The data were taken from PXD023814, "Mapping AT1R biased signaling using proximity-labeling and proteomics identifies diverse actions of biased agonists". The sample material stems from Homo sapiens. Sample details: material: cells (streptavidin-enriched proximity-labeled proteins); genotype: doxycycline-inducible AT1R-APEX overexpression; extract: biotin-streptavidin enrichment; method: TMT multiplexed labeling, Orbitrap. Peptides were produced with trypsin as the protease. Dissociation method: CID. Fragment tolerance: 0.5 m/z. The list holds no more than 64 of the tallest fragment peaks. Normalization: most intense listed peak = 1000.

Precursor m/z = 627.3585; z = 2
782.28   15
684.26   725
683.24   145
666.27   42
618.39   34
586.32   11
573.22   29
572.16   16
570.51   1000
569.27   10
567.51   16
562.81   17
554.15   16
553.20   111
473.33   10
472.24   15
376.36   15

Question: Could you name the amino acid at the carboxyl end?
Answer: Lysine, K.

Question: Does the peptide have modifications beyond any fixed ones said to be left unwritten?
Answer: Yes, this peptide has acetylation on the N-terminus and a TMT 6/10/11-plex tag on K9.

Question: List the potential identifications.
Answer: [Acetyl]-SGPTWLPPK[TMT6plex]
P(correct): 99%
Other candidates: none

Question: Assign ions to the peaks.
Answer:
y3 570.51
y4 683.24
b6 684.26
b5-H2O 553.20
b6-H2O 666.27
precursor-H2O++ 618.39
b5-H2O isotope 554.15

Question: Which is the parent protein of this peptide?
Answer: Thyroid receptor-interacting protein 6 (TRIP6, Q15654), residues 2 to 10.

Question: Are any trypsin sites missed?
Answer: No.

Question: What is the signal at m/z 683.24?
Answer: The ion y4 accounts for m/z 683.24: the last 4 residues (LPPK), charge 1+.